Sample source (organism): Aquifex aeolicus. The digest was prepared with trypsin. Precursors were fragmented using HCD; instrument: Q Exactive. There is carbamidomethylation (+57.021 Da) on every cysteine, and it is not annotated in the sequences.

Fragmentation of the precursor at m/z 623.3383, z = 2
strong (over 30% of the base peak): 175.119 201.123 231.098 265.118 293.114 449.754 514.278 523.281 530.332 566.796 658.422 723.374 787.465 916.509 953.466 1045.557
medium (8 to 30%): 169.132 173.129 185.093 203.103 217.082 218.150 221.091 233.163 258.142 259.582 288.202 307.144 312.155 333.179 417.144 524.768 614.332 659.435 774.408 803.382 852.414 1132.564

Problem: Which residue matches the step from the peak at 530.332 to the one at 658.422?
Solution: A residue mass of 128.095, that of lysine (K), matches the observed gap of 128.090.

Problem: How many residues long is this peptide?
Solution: Its length is 10 residues.

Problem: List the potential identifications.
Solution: LSEEEKEILR
Probability: 0.99
Alternatives: n/a

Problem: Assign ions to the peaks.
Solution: 173.129 [a2]; 175.119 [y1]; 201.123 [b2]; 217.082 [internal SE]; 258.142 [internal EK]; 288.202 [y2]; 312.155 [b3-H2O]; 449.754 [y7-H2O²⁺]; 514.278 [y8-H2O²⁺]; 523.281 [y8²⁺]; 530.332 [y4]; 566.796 [y9²⁺]; 614.332 [parent-H2O²⁺]; 658.422 [y5]; 787.465 [y6]; 916.509 [y7]; 1045.557 [y8]

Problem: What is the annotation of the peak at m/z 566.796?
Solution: The identity of the m/z 566.796 peak is y9²⁺: the last 9 residues (SEEEKEILR), charge 2+.

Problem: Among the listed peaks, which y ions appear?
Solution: y1, y2, y4, y5, y6, y7, y8 and y9.

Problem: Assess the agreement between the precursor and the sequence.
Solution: Calculation gives m/z 623.3379, hence an error of +0.7 ppm.

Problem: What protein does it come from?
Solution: GGDEF domain-containing protein (aq_387, O66708), residues 269 to 278.